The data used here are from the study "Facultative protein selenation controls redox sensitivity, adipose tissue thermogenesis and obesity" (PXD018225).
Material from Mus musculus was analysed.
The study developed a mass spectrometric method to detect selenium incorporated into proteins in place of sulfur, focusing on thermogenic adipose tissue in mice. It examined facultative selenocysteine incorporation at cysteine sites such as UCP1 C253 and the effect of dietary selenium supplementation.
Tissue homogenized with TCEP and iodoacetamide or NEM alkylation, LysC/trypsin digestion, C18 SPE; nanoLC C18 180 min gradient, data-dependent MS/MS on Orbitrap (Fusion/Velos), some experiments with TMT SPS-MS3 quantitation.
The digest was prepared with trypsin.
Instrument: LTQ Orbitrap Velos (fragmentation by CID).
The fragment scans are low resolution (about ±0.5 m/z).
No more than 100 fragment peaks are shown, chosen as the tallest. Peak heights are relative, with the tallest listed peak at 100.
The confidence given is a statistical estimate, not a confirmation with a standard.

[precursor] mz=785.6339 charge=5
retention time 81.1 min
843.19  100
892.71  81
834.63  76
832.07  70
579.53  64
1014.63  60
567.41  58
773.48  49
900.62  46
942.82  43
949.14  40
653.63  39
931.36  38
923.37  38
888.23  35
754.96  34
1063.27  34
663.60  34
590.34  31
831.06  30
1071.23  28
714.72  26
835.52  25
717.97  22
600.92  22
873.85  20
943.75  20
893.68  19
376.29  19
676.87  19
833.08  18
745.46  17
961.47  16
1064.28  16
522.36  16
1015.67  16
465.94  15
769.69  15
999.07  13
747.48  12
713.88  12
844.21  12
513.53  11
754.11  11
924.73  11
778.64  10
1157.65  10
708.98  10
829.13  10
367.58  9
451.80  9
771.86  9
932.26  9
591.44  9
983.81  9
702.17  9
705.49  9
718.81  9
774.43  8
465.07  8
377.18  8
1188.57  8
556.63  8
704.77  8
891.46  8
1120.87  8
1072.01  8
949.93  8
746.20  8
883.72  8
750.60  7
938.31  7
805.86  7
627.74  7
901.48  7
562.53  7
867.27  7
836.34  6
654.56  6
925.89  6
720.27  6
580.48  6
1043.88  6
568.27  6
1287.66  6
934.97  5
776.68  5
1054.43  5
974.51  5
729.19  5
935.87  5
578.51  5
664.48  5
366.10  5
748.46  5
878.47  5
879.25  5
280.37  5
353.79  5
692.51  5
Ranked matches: {"[+229.1629]-K[+229.1629]FPVLNPATEEVIC[+125.0477]HVEEGDK[+229.1629]ADVDK[+229.1629]": 0.99}
PTMs: a TMT 6/10/11-plex tag on the N-terminus, a TMT 6/10/11-plex tag on K1, N-ethylmaleimide on C14, a TMT 6/10/11-plex tag on K21 and a TMT 6/10/11-plex tag on K26 | Elemental formula: C164[13C]16H287N37[15N]4O53S | Monoisotopic mass: 3923.1162 Da | Explained intensity: 56% | Neutral mass: 3923.133 Da | Residues whose order the peaks leave open: K1-V4, P7-A8, V16-E17, G19-D20, K21-A22, V24-D25
Labelled peaks: 843.19 (b11++), 892.71 (b12++), 832.07 (y11++), 579.53 (b6++), 1014.63 (y13++), 567.41 (y6++), 900.62 (y12++), 949.14 (b13++), 653.63 (y8++), 931.36 (b20+++), 923.37 (y20+++), 754.96 (b15+++), 1063.27 (b14++), 663.60 (b8++), 590.34 (y3), 831.06 (b17+++), 1071.23 (y14++), 717.97 (y9++), 376.29 (y1), 676.87 (y13+++), 961.47 (y21+++), 522.36 (b5++), 465.94 (b4++), 999.07 (y22+++), 713.88 (b9++), 778.64 (b10++), 1157.65 (b6), 591.44 (y3 isotope), 705.49 (y4), 1120.87 (y15++), 1043.88 (b5), 1287.66 (y8-H2O)